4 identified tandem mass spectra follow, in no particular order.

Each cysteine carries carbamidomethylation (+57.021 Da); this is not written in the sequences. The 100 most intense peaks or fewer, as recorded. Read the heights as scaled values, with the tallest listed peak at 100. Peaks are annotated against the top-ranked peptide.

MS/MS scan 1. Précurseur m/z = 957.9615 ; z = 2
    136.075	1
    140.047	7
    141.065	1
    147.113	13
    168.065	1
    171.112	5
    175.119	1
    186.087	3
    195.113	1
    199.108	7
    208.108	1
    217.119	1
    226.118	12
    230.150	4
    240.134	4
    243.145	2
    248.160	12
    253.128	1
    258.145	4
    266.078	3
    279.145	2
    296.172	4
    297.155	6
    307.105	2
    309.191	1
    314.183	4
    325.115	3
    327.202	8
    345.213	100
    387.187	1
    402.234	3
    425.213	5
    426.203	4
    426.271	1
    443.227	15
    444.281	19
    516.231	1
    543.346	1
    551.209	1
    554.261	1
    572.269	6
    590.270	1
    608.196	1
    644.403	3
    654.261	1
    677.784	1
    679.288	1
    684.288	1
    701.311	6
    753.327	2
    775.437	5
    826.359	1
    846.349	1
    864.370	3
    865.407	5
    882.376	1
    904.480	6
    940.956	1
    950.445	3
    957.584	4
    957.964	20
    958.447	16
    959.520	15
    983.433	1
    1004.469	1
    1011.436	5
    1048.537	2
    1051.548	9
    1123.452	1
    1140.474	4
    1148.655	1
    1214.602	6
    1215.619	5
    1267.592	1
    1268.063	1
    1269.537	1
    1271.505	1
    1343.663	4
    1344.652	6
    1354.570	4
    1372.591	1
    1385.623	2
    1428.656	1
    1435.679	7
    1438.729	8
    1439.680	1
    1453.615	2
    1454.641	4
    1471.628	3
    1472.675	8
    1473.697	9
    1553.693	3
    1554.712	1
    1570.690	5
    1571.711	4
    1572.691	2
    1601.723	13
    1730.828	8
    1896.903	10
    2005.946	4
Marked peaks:
345.213,y3
957.964,precursor++
444.281,y4
443.227,b4
1601.723,y13
147.113,y1
248.160,y2
1051.548,y9
327.202,y3-H2O
1472.675,y12
199.108,int PT
701.311,b6
1214.602,y10
572.269,b5
904.480,y8
297.155,b3-NH3
1011.436,b8
1570.690,b13
425.213,b4-H2O
171.112,int PT-CO
865.407,y14++
775.437,y7
1140.474,b9
1343.663,y11
230.150,y2-H2O
1354.570,b11-H2O
1454.641,b12-NH3
314.183,b3
426.203,b4-NH3
258.145,int KE
240.134,int KE-H2O
296.172,b3-H2O
864.370,b7
1553.693,b13-NH3
644.403,y6
1471.628,b12
186.087,b2
1453.615,b12-H2O
243.145,int NK
543.346,y5
136.075,Imm-Y
677.784,b11-H2O++
1271.505,b10
554.261,b5-H2O
387.187,int KEE
1372.591,b11
426.271,y4-H2O
516.231,int KEEE
684.288,b6-NH3
1123.452,b9-NH3
846.349,b7-H2O
Plausible peptides:
1) ANKEEEYFEMTVVPTK, probability 0.99
Modified residues: none
Matched intensity: 69%
Bond coverage: 14 of 15
From protein: UspA domain-containing protein (NEMVEDRAFT_v1g242155, A7S1B4)
Precursor neutral mass: 1913.908 Da
Residues the ladder does not order: A1-N2

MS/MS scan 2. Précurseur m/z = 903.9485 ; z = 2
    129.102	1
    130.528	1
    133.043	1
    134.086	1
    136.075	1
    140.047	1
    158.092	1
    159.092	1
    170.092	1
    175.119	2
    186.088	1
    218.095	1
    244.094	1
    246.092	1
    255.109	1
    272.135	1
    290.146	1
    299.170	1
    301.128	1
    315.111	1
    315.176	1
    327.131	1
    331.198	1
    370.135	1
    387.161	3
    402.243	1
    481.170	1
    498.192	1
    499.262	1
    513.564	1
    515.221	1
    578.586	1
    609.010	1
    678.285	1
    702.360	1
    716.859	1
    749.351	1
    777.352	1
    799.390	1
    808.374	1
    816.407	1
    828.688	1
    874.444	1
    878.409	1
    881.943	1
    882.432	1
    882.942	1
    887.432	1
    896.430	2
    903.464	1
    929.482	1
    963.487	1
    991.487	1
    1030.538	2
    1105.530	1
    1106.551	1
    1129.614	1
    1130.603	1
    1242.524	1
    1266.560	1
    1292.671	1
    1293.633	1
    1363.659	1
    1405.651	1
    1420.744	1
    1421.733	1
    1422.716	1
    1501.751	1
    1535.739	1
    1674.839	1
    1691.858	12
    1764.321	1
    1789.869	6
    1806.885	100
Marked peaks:
1806.885,precursor
1691.858,y13
387.161,b3
175.119,y1
1030.538,y8
255.109,b2-NH3
816.407,y6
1535.739,y12
272.135,b2
1129.614,y9
777.352,b6
1420.744,y11
1674.839,y13-NH3
702.360,y5
991.487,b8
498.192,b4-NH3
1292.671,y10
159.092,Imm-W
515.221,b4
1405.651,b11
499.262,y4-NH3
370.135,b3-NH3
1105.530,b9
929.482,y7
799.390,y6-NH3
963.487,a8
749.351,a6
678.285,b5
136.075,Imm-Y
808.374,b13-NH3++
878.409,b7
158.092,y1-NH3
402.243,y3
Plausible peptides:
1) DRDQYVTINWNNIR, probability 0.90
Modified residues: none
Matched intensity: 87%
Bond coverage: 11 of 13
From protein: Metalloendopeptidase (NEMVEDRAFT_v1g7293, A7T4M8)
Precursor neutral mass: 1805.882 Da
Residues the ladder does not order: W10-N11, N12-I13

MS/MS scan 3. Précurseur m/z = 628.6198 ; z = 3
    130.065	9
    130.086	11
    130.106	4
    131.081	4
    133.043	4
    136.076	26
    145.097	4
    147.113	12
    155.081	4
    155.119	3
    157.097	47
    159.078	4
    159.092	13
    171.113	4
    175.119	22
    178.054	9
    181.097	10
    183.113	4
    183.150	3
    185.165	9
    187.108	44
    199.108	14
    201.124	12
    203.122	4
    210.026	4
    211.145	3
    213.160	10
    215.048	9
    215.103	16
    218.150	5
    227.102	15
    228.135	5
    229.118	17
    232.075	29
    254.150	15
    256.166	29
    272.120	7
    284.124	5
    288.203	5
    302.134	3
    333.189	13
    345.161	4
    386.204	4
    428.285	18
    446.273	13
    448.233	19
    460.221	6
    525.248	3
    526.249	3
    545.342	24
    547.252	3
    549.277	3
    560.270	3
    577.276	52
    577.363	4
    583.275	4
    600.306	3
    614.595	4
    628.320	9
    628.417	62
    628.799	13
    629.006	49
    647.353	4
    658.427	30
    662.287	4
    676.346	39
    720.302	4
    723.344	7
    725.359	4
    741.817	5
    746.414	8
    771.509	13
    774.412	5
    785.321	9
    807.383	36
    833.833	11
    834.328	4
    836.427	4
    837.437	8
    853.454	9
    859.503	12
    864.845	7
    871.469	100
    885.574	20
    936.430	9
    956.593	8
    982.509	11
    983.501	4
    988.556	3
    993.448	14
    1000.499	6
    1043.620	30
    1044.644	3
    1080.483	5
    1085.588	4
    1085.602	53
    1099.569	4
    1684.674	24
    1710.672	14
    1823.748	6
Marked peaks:
577.276,y4
676.346,y5
807.383,y6
232.075,b2
175.119,y1
448.233,y3
993.448,y8
936.430,y7
460.221,int PTFN
1080.483,y9
288.203,y2
345.161,b3
662.287,y11-H2O++
133.043,Imm-C(cam)
525.248,b5-H2O
547.252,int PTFNS
Plausible peptides:
1) ACLPTFNSGEMVECIR, probability 0.99
Modified residues: only the fixed ones
Matched intensity: 19%
Bond coverage: 11 of 15
Precursor neutral mass: 1882.838 Da
Residues the ladder does not order: A1-C2, P4-N7

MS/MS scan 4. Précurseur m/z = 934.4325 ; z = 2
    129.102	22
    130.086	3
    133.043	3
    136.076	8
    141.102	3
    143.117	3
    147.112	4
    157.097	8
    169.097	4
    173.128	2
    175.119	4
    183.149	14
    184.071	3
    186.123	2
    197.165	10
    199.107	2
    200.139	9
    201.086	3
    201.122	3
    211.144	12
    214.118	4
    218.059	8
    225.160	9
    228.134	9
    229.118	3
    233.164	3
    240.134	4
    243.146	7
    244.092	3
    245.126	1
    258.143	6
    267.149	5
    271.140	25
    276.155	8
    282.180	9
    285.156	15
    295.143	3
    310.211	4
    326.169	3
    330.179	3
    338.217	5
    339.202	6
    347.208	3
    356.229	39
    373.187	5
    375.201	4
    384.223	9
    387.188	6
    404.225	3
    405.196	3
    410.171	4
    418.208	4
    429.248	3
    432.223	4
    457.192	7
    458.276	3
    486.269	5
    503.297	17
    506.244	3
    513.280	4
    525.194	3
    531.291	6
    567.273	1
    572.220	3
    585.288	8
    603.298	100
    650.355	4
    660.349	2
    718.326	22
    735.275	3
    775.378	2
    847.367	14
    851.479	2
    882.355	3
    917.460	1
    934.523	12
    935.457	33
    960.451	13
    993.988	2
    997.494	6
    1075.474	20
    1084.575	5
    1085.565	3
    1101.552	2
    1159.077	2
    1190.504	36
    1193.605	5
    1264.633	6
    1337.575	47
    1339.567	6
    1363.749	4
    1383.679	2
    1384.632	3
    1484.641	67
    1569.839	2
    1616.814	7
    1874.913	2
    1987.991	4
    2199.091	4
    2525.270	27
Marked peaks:
603.298,y5
1484.641,y12
1337.575,y11
356.229,a5
1190.504,y10
271.140,b4
129.102,a2
718.326,y6
1075.474,y9
503.297,a6
847.367,y7
960.451,y8
228.134,int GGI
384.223,b5
585.288,y5-H2O
157.097,b2
276.155,y2
457.192,int PTEE
243.146,a4
387.188,y3-H2O
531.291,b6
258.143,y2-H2O
267.149,int FF-CO
375.201,int GGIF
513.280,b6-H2O
147.112,y1
214.118,b3
410.171,int FFD
130.086,y1-NH3
201.122,int DL-CO
506.244,y4
295.143,int FF
229.118,int DL
405.196,y3
525.194,int FFDD
186.123,a3
660.349,b7-H2O
199.107,int PT
775.378,b8-H2O
Plausible peptides:
1) GVGGIFFDDLEDPTEEK, probability 0.99
Modified residues: none
Matched intensity: 62%
Bond coverage: 15 of 16
From protein: coproporphyrinogen oxidase (NEMVEDRAFT_v1g229388, A7S4S5)
Precursor neutral mass: 1866.850 Da
Residues the ladder does not order: G1-V2

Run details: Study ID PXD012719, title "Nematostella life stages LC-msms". Material from Nematostella vectensis was analysed. The proteins had been digested by trypsin. Run on Q Exactive. Where isotope peaks gave a fragment's charge, it was converted to its singly charged m/z.